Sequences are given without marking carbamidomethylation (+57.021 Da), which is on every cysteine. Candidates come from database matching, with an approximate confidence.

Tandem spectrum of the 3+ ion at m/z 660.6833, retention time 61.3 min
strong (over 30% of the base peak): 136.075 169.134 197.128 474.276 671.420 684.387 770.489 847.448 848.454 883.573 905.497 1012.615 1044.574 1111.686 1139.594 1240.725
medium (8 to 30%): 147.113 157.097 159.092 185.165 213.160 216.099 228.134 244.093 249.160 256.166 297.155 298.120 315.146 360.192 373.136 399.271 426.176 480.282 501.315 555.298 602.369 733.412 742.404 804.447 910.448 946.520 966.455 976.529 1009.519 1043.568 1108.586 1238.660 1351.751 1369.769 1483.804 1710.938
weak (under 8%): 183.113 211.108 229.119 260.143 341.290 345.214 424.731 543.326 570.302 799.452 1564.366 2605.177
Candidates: {"VSQWQLVYATAMKPVMK": "highly likely"}
Modifications: none | Molecular formula: C91H146N22O23S2 | Theoretical neutral mass: 1979.0373 Da | Error: -4.6 ppm | Bond coverage: 10 of 16 | Residues whose order the peaks leave open: V1-Q5, P14-M16
Ions assigned: 136.075 is Imm-Y, 147.113 is y1, 159.092 is Imm-W, 260.143 is y2-H2O, 297.155 is b3-H2O, 360.192 is y3-NH3, 474.276 is y4, 570.302 is y10(2+), 602.369 is y5, 733.412 is y6, 804.447 is y7, 905.497 is y8, 976.529 is y9, 1139.594 is y10, 1238.660 is y11, 1351.751 is y12
Likely interfering peptide: LYPVYPLAMPR (2+), giving 684.387 is y6, 847.448 is y7, 946.520 is y8, 1043.568 is y9

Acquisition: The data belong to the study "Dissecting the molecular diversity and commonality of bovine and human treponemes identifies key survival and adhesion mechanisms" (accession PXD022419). Sample conditions: organism: Treponema phagedenis; material: cell pellet. The peptides result from digestion with trypsin. These spectra were measured on Q Exactive.